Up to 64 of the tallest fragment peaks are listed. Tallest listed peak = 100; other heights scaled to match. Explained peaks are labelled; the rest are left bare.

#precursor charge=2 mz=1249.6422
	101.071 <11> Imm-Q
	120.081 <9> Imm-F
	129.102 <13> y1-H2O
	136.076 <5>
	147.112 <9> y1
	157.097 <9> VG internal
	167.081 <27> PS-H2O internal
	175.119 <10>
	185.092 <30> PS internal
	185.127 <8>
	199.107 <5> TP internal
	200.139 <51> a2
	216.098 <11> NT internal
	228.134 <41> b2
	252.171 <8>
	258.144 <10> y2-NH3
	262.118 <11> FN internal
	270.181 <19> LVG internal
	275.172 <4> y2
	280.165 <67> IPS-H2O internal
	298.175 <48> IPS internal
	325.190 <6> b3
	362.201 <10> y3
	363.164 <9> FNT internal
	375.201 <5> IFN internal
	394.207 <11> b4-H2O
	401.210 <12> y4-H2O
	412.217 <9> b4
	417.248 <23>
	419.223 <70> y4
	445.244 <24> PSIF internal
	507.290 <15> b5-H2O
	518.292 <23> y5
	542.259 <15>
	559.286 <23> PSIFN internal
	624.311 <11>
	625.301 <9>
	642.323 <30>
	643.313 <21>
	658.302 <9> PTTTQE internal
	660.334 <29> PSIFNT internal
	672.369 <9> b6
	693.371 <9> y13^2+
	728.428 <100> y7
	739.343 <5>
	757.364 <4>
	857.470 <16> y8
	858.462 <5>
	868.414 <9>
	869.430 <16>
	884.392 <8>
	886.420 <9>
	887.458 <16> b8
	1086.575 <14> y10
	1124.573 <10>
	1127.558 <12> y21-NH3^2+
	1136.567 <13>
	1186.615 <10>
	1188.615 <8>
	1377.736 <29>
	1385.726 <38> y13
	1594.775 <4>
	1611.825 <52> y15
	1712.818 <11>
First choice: NIPSIFNTPEPTTTQEPLVGSQK - 0.98
PTMs: none
Formula: C110H176N28O38
Calculated mass: 2497.2700 Da
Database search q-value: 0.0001
Protein match: HMG box transcription factor BBX (BBX, Q8WY36)
Organism: Homo sapiens
Precursor neutral mass: 2497.270 Da
Residues the ladder does not order: N1-I2, I5-F6, N7-T8, P9-E10, P11-T13, T14-Q15, P17-L18

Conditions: The biological material was derived from Homo sapiens. Recorded for this sample: strain: HEK293T; material: nuclear extract pull-down; extract: mononucleosome pull-down, in-gel digest; bait: H2AK119ub1 mononucleosome and unmodified H2A mononucleosome mixed. The sample was digested using trypsin. Measured on Q Exactive (HCD).